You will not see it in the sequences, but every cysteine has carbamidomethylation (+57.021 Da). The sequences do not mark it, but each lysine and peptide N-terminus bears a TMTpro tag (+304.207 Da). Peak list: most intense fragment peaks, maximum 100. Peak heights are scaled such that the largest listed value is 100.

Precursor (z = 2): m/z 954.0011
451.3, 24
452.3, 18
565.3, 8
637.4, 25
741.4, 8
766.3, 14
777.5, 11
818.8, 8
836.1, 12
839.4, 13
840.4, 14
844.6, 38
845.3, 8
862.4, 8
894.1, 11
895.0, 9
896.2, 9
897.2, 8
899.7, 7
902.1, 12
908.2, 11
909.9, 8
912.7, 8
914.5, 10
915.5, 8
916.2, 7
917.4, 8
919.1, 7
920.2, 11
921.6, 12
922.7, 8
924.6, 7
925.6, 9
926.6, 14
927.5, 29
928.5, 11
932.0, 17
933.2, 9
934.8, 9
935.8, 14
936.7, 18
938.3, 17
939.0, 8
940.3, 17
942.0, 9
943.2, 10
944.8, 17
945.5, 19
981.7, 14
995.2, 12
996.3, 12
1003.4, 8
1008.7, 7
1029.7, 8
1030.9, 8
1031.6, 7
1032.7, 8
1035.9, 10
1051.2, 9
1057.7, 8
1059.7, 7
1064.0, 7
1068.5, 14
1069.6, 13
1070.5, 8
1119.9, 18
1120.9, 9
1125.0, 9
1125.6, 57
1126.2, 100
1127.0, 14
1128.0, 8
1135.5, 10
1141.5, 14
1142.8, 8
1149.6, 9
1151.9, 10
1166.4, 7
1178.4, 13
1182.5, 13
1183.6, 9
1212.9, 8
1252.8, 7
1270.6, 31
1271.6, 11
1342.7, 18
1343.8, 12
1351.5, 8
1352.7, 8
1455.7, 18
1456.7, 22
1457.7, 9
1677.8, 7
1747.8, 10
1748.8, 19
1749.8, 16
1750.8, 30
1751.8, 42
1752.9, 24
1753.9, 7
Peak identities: {"y1": 451.3, "y2": 637.4, "y3": 766.3, "y6": 1068.5, "y7": 1182.5, "y8": 1342.7, "y9": 1455.7, "b1": 452.3, "b2": 565.3, "b4": 839.4, "b5": 926.6, "b7": 1141.5, "b8": 1270.6, "b9": 1456.7, "y7+i": 1183.6, "b8+i": 1271.6, "y8+i": 1343.8, "b9+i": 1457.7}
Candidate peptides: {"FLCNSSQEWK": "99%"}
Modified residues: only the fixed ones
Calculated monoisotopic mass: 1905.9904 Da
Precursor mass error: -1.5 ppm
Protein match: Phosphatidylglycerophosphatase and protein-tyrosine phosphatase 1 (PTPMT1, Q8WUK0)

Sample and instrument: Taxonomy: Homo sapiens. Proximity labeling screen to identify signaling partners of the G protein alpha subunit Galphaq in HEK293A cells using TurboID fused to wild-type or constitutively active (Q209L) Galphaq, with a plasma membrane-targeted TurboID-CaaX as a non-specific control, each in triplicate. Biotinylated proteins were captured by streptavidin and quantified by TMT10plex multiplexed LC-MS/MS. Sample conditions: strain: HEK293A; material: cells; extract: streptavidin pulldown of biotinylated proteins; multiplexed conditions: Galphaq(Q209L)-TurboID, Galphaq(wild type)-TurboID, TurboID-CaaX control. The peptides come from proteins digested with trypsin. Measured on Orbitrap Fusion (CID). Fragment masses are of low resolution, good to about 0.5 m/z.